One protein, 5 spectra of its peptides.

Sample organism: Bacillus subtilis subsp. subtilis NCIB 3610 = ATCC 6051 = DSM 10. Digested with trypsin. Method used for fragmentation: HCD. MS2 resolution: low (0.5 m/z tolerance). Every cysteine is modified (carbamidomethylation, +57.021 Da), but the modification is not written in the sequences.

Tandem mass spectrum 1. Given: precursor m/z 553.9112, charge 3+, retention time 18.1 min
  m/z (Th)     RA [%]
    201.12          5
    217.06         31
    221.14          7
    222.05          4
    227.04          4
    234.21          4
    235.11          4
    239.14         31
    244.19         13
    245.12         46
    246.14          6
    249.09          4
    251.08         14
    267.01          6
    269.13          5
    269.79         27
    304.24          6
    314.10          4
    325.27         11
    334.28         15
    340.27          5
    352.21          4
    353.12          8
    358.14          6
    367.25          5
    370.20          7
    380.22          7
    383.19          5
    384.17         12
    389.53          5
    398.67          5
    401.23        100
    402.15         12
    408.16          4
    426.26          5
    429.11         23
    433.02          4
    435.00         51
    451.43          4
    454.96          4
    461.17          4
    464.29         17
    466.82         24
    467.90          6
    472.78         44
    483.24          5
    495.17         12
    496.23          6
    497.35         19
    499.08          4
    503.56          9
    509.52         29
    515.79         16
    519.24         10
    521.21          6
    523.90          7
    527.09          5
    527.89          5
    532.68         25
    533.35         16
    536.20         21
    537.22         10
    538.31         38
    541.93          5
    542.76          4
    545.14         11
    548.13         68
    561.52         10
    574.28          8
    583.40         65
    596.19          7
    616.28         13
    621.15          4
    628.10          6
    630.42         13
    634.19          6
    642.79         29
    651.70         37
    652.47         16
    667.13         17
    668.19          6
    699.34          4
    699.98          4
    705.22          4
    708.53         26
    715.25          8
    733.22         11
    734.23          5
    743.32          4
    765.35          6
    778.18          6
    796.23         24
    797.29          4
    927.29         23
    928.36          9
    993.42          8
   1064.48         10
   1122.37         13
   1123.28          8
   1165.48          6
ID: DELHTHMEEHPER
Conf.: almost certain, 99%
Fragment ions:
y3: 401.23
y4: 538.31
y4^2: 269.79
y5: 667.13
y5^2: 334.28
y6: 796.23
y6^2: 398.67
y7: 927.29
y7^2: 464.29
y8: 1064.48
y8^2: 532.68
y9: 1165.48
y9^2: 583.40
y10^2: 651.70
y10^3: 435.00
y11^2: 708.53
y11^3: 472.78
y12^3: 515.79
b2: 245.12
b3: 358.14
b4: 495.17
b5: 596.19
b6: 733.22
b6^2: 367.25
b8: 993.42
b8^2: 497.35
b9: 1122.37
b9^2: 561.52
b10^2: 630.42
b12^2: 743.32
y3-NH3: 384.17
y4-NH3: 521.21
y10-H2O^2: 642.79
b2-H2O: 227.04
a2: 217.06
parent-H2O^3: 548.13
y3 isotope: 402.15
y5 isotope: 668.19
b6 isotope: 734.23
y6 isotope: 797.29
y7 isotope: 928.36
b9 isotope: 1123.28

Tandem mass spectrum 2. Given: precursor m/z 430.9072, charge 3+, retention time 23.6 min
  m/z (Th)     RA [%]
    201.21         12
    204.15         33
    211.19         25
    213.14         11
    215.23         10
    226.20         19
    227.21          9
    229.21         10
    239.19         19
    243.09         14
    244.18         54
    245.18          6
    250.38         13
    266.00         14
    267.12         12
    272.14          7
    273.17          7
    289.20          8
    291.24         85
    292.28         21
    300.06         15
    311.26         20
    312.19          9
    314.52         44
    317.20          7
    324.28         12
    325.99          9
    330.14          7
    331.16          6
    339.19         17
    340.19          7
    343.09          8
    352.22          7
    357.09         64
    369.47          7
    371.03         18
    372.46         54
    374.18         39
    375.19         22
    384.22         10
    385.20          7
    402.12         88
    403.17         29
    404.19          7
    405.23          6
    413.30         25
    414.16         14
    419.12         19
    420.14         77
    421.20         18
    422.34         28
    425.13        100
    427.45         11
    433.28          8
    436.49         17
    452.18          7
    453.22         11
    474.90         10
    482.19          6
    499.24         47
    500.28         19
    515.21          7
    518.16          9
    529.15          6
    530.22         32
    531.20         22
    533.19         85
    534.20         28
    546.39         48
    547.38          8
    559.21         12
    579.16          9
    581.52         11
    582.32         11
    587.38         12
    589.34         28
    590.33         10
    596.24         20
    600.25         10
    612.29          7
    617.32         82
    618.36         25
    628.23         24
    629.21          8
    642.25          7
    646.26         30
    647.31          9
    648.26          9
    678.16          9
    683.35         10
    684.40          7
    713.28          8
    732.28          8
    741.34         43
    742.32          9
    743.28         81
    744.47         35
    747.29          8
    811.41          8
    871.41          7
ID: QAGYKPIIESGK
Conf.: almost certain, 99%
Fragment ions:
y2: 204.15
y3: 291.24
y5: 533.19
y6: 646.26
y7: 743.28
y7^2: 372.46
y10^2: 546.39
y3-H2O: 273.17
y5-H2O: 515.21
b5-H2O: 530.22
b4-H2O or y4-H2O: 402.12
y4 or b4: 420.14
y8^2 or b8^2: 436.49
parent-H2O^3: 425.13
y5 isotope: 534.20
y6 isotope: 647.31
y7 isotope: 744.47

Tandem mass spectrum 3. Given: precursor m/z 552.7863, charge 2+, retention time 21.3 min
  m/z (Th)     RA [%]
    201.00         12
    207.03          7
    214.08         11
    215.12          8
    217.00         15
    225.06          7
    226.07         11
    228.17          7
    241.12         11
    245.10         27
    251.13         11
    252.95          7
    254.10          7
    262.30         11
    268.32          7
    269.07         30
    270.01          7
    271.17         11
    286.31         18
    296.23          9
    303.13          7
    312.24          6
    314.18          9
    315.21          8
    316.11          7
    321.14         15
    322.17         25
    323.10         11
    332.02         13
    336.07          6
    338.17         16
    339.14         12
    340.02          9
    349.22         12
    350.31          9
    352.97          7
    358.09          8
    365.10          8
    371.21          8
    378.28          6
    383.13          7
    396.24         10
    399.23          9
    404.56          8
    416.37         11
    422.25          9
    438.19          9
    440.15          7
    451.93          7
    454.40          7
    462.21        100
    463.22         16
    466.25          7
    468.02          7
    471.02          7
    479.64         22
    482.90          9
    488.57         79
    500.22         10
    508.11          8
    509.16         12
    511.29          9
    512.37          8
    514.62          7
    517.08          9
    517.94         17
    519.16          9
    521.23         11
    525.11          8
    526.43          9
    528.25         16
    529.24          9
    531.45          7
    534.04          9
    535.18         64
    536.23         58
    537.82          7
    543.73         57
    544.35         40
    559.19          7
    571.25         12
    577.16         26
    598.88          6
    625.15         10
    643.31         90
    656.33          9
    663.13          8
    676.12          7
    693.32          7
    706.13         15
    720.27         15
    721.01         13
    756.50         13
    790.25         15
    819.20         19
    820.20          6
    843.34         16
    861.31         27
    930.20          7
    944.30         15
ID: ERLEDLSSR
Conf.: almost certain, 99%
Fragment ions:
y3: 349.22
y4: 462.21
y5: 577.16
y6: 706.13
y7: 819.20
y8^2: 488.57
b3: 399.23
b4: 528.25
b5: 643.31
b6: 756.50
b7: 843.34
y2-NH3: 245.10
y5-H2O: 559.19
b2-NH3: 269.07
b4-NH3: 511.29
b5-H2O: 625.15
a3: 371.21
parent-H2O^2: 543.73
y4 isotope: 463.22
y7 isotope: 820.20

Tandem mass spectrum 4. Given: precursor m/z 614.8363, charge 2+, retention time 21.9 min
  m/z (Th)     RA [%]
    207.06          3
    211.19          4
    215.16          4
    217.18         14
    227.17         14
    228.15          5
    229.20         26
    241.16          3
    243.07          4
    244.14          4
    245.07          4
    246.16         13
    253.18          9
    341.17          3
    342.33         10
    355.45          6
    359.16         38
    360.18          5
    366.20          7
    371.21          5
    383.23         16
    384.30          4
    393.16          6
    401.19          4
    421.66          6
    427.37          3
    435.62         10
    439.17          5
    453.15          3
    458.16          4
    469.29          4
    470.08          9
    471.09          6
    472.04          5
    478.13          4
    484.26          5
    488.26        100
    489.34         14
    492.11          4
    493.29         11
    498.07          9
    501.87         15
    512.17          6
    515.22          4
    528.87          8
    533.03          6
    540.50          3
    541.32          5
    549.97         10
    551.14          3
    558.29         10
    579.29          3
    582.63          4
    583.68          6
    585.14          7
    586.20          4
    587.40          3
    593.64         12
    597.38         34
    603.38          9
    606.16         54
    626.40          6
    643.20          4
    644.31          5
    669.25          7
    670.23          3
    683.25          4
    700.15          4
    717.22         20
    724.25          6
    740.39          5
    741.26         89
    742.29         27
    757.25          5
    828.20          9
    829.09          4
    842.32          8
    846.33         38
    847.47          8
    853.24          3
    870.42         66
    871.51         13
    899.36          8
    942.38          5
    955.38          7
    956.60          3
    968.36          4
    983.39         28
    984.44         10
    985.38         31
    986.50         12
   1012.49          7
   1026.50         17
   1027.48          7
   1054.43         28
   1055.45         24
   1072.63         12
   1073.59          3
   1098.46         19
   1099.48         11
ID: ILRENDELAR
Conf.: almost certain, 99%
Fragment ions:
y2: 246.16
y3: 359.16
y4: 488.26
y5: 603.38
y6: 717.22
y7: 846.33
y8^2: 501.87
y9^2: 558.29
b2: 227.17
b3: 383.23
b4: 512.17
b5: 626.40
b6: 741.26
b7: 870.42
b7^2: 435.62
b8: 983.39
b9: 1054.43
y3-H2O: 341.17
y8-NH3: 985.38
y9-NH3: 1098.46
b3-NH3: 366.20
b6-NH3: 724.25
a4: 484.26
a9: 1026.50
parent-H2O^2: 606.16
y3 isotope: 360.18
b3 isotope: 384.30
y4 isotope: 489.34
b6 isotope: 742.29
y7 isotope: 847.47
b7 isotope: 871.51
b8 isotope: 984.44
y8-NH3 isotope: 986.50
y9-NH3 isotope: 1099.48

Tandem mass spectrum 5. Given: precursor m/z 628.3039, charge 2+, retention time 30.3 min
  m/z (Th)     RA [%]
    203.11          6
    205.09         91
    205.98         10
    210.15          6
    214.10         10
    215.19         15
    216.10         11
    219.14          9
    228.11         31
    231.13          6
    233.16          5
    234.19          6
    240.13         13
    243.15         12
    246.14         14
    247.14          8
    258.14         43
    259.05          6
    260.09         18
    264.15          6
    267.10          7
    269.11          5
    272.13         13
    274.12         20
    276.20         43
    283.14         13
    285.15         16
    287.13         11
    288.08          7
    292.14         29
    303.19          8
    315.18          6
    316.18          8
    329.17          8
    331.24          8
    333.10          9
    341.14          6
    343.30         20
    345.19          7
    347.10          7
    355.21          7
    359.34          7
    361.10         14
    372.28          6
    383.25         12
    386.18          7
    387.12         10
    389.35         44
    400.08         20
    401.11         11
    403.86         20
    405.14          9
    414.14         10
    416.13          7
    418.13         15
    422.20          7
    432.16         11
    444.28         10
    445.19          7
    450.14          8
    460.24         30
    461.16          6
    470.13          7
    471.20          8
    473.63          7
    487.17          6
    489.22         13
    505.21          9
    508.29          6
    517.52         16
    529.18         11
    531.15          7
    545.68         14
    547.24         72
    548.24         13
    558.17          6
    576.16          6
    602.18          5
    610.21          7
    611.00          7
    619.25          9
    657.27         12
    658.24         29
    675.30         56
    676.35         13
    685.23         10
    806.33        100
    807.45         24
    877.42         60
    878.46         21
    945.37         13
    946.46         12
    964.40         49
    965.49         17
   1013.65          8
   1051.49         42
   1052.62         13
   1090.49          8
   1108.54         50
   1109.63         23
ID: FGSSAMQSAIEK
Conf.: almost certain, 99%
Fragment ions:
y2: 276.20
y3: 389.35
y4: 460.24
y5: 547.24
y6: 675.30
y7: 806.33
y7^2: 403.86
y8: 877.42
y9: 964.40
y10: 1051.49
y11: 1108.54
b2: 205.09
b3: 292.14
b5: 450.14
y2-H2O: 258.14
y3-NH3: 372.28
y11-H2O: 1090.49
b3-H2O: 274.12
b4-H2O: 361.10
b5-H2O: 432.16
a3: 264.15
a5: 422.20
parent-H2O^2: 619.25
y4 isotope: 461.16
y5 isotope: 548.24
y6 isotope: 676.35
y7 isotope: 807.45
y8 isotope: 878.46
y9 isotope: 965.49
y10 isotope: 1052.62
y11 isotope: 1109.63

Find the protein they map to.
Putative cysteine ligase BshC (bshC, P55342).

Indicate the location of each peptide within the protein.
ERLEDLSSR (41-49), FGSSAMQSAIEK (67-78), ILRENDELAR (248-257), QAGYKPIIESGK (268-279), DELHTHMEEHPER (314-326).

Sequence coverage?
10% of the sequence (56 out of 539 residues).